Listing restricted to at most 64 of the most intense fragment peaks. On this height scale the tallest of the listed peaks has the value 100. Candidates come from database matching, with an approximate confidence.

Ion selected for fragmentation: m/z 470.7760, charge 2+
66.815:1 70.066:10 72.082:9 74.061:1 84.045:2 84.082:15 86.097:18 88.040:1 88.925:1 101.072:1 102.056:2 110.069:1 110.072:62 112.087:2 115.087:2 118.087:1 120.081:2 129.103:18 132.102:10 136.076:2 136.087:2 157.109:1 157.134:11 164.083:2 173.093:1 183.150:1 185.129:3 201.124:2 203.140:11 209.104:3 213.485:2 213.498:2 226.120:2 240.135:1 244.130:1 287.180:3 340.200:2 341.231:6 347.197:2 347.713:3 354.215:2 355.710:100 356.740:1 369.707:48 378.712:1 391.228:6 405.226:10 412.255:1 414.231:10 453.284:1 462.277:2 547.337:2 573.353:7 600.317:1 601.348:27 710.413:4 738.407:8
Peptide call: AIRPYHAL (confidence 95%)
Mods: none; Elemental formula: C44H69N13O10; Calculated mass: 939.5290 Da; Backbone bonds with an ion: 5 of 7; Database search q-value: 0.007; From protein: GATOR1 complex protein NPRL3 (NPRL3, Q12980); Organism: Homo sapiens; Measured neutral mass: 939.537 Da; Residues the ladder does not order: A1-I2, P4-Y5
Peaks accounted for: {"70.066": "immonium P", "86.097": "immonium L/I", "110.072": "immonium H", "112.087": "immonium R-NH3", "132.102": "y1", "136.076": "immonium Y", "157.134": "a2", "185.129": "b2", "203.140": "y2", "209.104": "HA internal", "340.200": "y3", "341.231": "b3", "369.707": "b6²⁺", "378.712": "y6²⁺", "405.226": "b7²⁺", "573.353": "a5", "600.317": "y5", "601.348": "b5", "710.413": "a6", "738.407": "b6"}

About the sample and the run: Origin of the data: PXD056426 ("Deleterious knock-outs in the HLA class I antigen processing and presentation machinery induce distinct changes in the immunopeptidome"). Biological source: Homo sapiens. Experimental condition: strain: HAP1; material: cultured cells; extract: HLA class I immunopeptides (W6/32 immunoprecipitation). Enzyme: none (no digestion step). Fragment spectra were generated by HCD and measured on Q Exactive HF.